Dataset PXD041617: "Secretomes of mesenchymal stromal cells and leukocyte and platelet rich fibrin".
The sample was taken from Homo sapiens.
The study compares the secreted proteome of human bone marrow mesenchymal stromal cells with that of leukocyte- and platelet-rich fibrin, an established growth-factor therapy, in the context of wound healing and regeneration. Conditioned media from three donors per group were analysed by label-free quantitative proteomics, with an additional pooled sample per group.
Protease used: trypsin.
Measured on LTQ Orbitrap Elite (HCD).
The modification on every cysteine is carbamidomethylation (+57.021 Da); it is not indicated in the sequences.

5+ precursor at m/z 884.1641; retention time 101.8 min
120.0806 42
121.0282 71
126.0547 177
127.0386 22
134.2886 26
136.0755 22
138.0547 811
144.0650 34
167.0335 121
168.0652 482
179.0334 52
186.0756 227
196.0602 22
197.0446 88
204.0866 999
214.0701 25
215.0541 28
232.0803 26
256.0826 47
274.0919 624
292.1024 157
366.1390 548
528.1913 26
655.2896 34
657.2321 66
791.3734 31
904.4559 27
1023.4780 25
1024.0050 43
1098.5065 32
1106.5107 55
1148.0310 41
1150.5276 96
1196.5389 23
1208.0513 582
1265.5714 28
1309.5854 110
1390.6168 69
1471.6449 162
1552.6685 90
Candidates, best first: no confident match
Measured neutral mass: 4415.784 Da